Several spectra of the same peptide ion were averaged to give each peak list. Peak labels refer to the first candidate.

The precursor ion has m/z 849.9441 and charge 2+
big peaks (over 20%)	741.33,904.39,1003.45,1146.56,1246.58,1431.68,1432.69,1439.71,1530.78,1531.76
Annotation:
y7 741.33
y8 904.39
y9 1003.45
y12 1246.58
y15 1431.68
y16 1530.78
b16 1439.71
y15 iso1 1432.69
y16 iso1 1531.76
Ranked matches:
1) APVGGATAAVYSHAADLK, probable
Modifications: none
Matched intensity: 93%
Order not fixed by the main ion series: A1-P2, G4-A6, T7-A9, S12-D16, L17-K18

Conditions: Organism(s): Zea mays. Acquired with HCD fragmentation. Fragment masses are of low resolution, good to about 0.5 m/z.